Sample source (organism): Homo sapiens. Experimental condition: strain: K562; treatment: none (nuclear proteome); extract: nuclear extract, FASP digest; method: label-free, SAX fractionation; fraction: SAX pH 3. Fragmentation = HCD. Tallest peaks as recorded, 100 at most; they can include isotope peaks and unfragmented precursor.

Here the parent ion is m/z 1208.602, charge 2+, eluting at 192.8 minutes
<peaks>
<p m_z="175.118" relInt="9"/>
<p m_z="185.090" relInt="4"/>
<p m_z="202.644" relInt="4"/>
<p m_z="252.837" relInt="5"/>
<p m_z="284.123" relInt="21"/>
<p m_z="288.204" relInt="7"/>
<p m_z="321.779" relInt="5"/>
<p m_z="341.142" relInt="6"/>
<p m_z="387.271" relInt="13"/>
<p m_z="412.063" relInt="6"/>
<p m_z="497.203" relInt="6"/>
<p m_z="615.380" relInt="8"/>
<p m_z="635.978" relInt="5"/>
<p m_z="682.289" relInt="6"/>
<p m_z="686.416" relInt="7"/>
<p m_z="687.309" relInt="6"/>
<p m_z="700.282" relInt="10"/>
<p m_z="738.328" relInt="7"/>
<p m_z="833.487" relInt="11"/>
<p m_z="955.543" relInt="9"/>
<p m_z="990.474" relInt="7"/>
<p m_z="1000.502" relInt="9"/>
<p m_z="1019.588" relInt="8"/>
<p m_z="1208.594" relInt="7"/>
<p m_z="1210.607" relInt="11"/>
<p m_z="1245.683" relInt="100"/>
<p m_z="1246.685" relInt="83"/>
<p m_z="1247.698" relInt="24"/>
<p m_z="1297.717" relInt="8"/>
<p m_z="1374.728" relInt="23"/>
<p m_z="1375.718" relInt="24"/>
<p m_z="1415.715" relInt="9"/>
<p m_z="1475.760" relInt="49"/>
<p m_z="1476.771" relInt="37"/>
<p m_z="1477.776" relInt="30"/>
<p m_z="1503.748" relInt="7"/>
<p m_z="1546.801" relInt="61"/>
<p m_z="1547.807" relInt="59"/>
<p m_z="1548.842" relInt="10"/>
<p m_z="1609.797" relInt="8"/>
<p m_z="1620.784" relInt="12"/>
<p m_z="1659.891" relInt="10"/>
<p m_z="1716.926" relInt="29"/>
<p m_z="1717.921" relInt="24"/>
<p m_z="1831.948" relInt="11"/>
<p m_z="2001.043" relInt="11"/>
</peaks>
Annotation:
| m/z | ion |
|---|---|
| 175.118 | y1 |
| 288.204 | y2 |
| 387.271 | y3 |
| 615.380 | y5 |
| 686.416 | y6 |
| 833.487 | y7 |
| 1019.588 | y9 |
| 1245.683 | y11 |
| 1374.728 | y12 |
| 1475.760 | y13 |
| 1546.801 | y14 |
| 1659.891 | y15 |
| 1716.926 | y16 |
| 1831.948 | y17 |
| 1000.502 | y19++ |
| 700.282 | b8 |
| 497.203 | b6-NH3 |
| 682.289 | b8-H2O |
| 1208.594 | prec++ |
| 284.123 | int(PAD) |
| 341.142 | int(PADG) |
| 1246.685 | y11 isotope |
| 1247.698 | y11 2nd isotope |
| 1476.771 | y13 isotope |
| 1477.776 | y13 2nd isotope |
| 1547.807 | y14 isotope |
| 1717.921 | y16 isotope |
Best hit: SSAGNPADGLATEPESVFALDVLR
Conf.: near certain
Alternative assignments: none in contention
Modified residues: none; Share of listed intensity explained: 81%; Protein: Surfeit locus protein 6 (SURF6, O75683); Species: Homo sapiens; Measured neutral mass: 2415.189 Da; Residues the ladder does not order: S1-N5, P6-A7, P14-E15, S16-V17, L20-D21